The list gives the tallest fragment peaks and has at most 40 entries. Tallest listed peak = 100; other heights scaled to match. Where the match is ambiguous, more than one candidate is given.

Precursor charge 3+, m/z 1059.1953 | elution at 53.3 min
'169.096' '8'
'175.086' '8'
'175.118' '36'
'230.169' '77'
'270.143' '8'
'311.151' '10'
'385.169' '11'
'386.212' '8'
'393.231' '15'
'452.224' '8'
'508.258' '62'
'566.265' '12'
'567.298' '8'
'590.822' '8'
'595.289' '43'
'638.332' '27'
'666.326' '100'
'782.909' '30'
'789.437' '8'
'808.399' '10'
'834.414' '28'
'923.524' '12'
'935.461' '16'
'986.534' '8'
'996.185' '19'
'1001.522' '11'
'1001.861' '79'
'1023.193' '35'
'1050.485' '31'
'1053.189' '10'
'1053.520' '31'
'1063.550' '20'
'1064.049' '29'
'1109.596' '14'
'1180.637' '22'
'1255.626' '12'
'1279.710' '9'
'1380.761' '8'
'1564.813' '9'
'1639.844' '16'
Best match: (tmt)-YDSAPATDGSGTALGW(ox)TVAWK(tmt)NNYR
Match probability: 75%
Runners-up: none of these (prob. 25%)
Observed mass: 3174.564 Da
Annotated peaks: 169.096: int AP, 175.118: y1, 230.169: cleaved tag, 270.143: int PAT, 385.169: int PATD, 393.231: b1, 452.224: y3, 508.258: b2, 566.265: y4, 567.298: a3, 590.822: y7²⁺, 595.289: b3, 638.332: a4, 666.326: b4, 782.909: y10-H2O²⁺, 834.414: b6, 923.524: y5, 935.461: b7, 1050.485: b8, 1053.189: precursor-H2O³⁺, 1053.520: precursor-NH3³⁺, 1063.550: y17²⁺, 1064.049: y17²⁺ iso1, 1109.596: y6, 1180.637: y7, 1255.626: y21²⁺, 1279.710: y8, 1380.761: y9, 1564.813: y10-H2O, 1639.844: y11

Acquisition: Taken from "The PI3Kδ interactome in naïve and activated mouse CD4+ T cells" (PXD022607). Sample: Mus musculus. The sample: material: CD4+ T cell blasts; extract: streptavidin affinity purification; mixed: p110δ-AviTag vs control pull-down, unstimulated vs TCR-stimulated. Proteins were cut into peptides with trypsin. Fragment spectra were generated by HCD and measured on Q Exactive Plus.